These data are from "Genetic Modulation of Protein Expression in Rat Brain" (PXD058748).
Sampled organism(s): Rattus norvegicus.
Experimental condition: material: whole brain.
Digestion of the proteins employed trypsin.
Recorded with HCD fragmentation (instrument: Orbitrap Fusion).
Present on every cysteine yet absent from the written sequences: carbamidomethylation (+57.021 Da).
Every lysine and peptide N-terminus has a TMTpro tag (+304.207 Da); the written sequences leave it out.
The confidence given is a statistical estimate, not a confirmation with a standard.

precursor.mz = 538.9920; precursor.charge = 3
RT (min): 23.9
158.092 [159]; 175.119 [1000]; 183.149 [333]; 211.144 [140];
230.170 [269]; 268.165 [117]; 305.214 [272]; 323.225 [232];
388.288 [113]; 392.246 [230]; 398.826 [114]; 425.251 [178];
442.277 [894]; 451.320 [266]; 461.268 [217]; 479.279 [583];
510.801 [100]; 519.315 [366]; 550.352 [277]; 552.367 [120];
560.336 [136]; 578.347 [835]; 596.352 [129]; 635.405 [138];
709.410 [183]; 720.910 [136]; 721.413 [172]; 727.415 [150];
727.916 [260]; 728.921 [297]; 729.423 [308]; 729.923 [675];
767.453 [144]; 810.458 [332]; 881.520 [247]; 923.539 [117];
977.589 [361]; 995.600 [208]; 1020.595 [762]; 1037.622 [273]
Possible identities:
* SSVPLTQRPGIR: 90%
Modifications: only the fixed ones | Elemental formula: C64[13C]7H124N20[15N]2O20 | Mass error: +0.2 ppm | Matched intensity: 64% | Bonds covered: 5 of 11 | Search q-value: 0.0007 | Order not shown by the fragments: P4-R8, P9-I11
What each peak is: 175.119 is y1, 442.277 is y4, 1037.622 is y9, 519.315 is y9(2+), 392.246 is b1, 479.279 is b2, 578.347 is b3, 158.092 is y1-17, 425.251 is y4-17, 709.410 is y6-17, 810.458 is y7-17, 923.539 is y8-17, 1020.595 is y9-17, 510.801 is y9-17(2+), 461.268 is b2-18, 560.336 is b3-18, 550.352 is a3, 183.149 is internal PL-28, 211.144 is internal PL, 268.165 is internal PGI, 596.352 is internal PLTQR, 305.214 is intact tag